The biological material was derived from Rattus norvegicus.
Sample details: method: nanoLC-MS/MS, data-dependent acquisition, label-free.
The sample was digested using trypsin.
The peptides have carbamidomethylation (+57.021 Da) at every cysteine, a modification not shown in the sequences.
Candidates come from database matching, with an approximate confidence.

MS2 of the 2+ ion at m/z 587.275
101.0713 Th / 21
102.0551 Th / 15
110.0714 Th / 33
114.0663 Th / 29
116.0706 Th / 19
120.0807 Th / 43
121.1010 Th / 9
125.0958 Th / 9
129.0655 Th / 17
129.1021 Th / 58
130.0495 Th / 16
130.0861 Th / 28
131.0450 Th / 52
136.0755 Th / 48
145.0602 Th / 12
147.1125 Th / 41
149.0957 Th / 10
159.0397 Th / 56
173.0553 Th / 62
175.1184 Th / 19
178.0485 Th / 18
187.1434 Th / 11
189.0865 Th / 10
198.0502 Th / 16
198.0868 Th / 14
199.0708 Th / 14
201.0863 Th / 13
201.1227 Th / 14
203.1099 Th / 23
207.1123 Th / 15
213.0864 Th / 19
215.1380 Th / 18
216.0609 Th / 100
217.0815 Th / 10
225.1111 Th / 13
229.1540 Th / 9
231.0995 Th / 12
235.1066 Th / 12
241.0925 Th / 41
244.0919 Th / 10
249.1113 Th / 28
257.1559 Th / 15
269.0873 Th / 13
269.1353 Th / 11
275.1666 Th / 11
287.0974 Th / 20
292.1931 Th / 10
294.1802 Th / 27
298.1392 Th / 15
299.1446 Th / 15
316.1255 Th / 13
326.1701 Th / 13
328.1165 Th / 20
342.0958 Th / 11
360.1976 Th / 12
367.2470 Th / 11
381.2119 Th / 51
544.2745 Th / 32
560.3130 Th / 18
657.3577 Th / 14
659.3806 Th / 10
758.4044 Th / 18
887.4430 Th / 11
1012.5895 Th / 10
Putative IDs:
1. (+43.01)-DGAETLYSFK | leaning, 80%
Observed mass: 1172.535 Da
Interpreted peaks: y1 147.11, y2 294.18, y3 381.21, y4 544.27, y5 657.36, y6 758.40, y7 887.44, b1 159.04, b2 216.06, b3 287.10, y1-18 129.10, y1-17 130.09, b2-18 198.05, b3-18 269.09, a1 131.05, internal GA-28 101.07, internal GA 129.07, internal TL-28 187.14, internal AE 201.09, internal SF-28 207.11, internal TL 215.14, internal SF 235.11, imm E 102.06, imm F 120.08, imm Y 136.08